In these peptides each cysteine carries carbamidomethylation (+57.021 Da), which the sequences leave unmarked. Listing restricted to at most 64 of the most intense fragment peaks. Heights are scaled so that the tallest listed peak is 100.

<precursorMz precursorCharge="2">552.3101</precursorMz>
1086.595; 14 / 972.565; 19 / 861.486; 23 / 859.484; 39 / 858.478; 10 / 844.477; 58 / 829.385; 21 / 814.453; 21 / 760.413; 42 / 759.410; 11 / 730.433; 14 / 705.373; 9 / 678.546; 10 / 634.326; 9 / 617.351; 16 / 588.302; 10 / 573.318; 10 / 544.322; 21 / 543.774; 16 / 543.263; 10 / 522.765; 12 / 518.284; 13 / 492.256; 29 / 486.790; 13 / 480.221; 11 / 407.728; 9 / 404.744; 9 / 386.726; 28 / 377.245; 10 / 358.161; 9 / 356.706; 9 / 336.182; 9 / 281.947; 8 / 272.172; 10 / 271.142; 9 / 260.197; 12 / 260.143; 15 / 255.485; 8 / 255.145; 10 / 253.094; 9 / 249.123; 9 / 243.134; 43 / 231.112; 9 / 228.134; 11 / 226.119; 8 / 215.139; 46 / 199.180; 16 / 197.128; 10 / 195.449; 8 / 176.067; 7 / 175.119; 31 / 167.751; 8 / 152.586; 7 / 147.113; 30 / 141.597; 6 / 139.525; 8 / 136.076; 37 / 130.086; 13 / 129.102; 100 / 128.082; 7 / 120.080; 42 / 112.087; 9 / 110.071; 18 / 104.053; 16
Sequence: MKNLVEELK, 0.99
PTMs: none
Precursor mass error: +0.0 ppm
Backbone bonds with an ion: 7 of 8
From protein: Tyrosine--tRNA ligase (tyrS, A5FMI1)
Protein's organism: Flavobacterium johnsoniae
Order not fixed by the main ion series: none
Marked peaks: y1 at 147.113, y2 at 260.197, y4 at 518.284, y5 at 617.351, y6 at 730.433, y7 at 844.477, y8 at 972.565, y8++ at 486.790, b2 at 260.143, y1-H2O at 129.102, y1-NH3 at 130.086, immonium M at 104.053

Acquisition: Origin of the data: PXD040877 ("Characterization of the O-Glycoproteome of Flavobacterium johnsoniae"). The sample is from Flavobacterium johnsoniae UW101. Sample details: strain: UW101; extract: SDS-PAGE gel bands, trypsin digest. Digest: trypsin. The instrument in this experiment was Orbitrap Fusion Lumos.